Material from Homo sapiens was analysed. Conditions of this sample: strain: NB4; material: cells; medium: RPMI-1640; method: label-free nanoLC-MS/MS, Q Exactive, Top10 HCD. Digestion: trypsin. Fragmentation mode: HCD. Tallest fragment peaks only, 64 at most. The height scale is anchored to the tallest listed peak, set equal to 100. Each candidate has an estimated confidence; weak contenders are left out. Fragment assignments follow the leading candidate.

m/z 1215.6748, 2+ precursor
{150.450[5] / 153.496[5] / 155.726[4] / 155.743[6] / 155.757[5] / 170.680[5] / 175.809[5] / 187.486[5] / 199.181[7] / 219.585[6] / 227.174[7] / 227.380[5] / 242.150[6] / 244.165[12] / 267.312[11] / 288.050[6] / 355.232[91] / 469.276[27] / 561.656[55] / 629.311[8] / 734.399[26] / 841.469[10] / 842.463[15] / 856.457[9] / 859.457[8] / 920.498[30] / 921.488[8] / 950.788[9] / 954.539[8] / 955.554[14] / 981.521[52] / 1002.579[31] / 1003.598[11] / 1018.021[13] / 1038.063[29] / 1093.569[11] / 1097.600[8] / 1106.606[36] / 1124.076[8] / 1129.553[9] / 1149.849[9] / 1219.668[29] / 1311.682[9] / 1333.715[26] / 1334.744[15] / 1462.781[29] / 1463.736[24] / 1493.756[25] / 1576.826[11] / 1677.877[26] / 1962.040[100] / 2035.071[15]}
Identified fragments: 1962.040 = y18; 355.232 = b3; 981.521 = y18^2; 1106.606 = y10; 920.498 = y8; 1219.668 = y11; 1462.781 = y13; 1038.063 = y19^2; 469.276 = y4; 734.399 = y6; 1333.715 = y12; 244.165 = y2; 1093.569 = y20-17^2; 227.174 = b2; 199.181 = a2; 242.150 = int(LQ)
Suggested sequence: LLQLPSTTIENISVSVHQPQPK at M+1 (highly likely)
Mods: none; Explained intensity: 55%; Source protein: Ubiquitin-associated protein 2 (UBAP2, Q5T6F2); Location: 480-501; Precursor neutral mass: 2429.335 Da (M+1 peak)